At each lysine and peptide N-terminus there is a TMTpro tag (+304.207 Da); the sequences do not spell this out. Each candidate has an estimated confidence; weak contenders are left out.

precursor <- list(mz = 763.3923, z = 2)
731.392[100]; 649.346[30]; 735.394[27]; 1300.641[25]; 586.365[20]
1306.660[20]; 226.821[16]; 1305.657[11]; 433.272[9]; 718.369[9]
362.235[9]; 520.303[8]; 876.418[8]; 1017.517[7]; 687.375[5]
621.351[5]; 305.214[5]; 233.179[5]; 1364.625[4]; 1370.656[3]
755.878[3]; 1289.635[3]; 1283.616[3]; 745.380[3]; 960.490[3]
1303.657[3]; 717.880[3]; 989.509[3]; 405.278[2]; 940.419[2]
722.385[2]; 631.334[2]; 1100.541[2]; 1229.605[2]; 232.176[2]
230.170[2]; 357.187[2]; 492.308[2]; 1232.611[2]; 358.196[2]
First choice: GM[Oxidation]GGAMDLVAGAR
Est. probability: 90%
Alternative assignments: nothing close
Chemical formula: C56[13C]7H109N17[15N]2O20S2
Monoisotopic mass: 1524.7713 Da
Mass error: -0.8 ppm
Matched intensity: 42%
Backbone bonds with an ion: 4 of 12
Protein match: 3-oxoacid CoA-transferase subunit B (Bd2097, Q6MLB7)
Residues whose order the peaks leave open: G4-D7, L8-R13
Interpreted peaks: 731.392 is precursor-CH4SO++; 586.365 is y6+; 362.235 is b1+; 876.418 is b7-CH4SO+; 1017.517 is y11+; 305.214 is tag ion; 960.490 is y10+; 989.509 is b8-CH4SO+; 940.419 is b7+; 357.187 is y4-NH3+

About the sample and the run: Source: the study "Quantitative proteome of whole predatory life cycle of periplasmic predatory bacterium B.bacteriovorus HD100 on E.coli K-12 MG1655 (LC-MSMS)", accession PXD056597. Material from Bdellovibrio bacteriovorus HD100 was analysed. The digest was prepared with trypsin. Spectra from Orbitrap Fusion Lumos.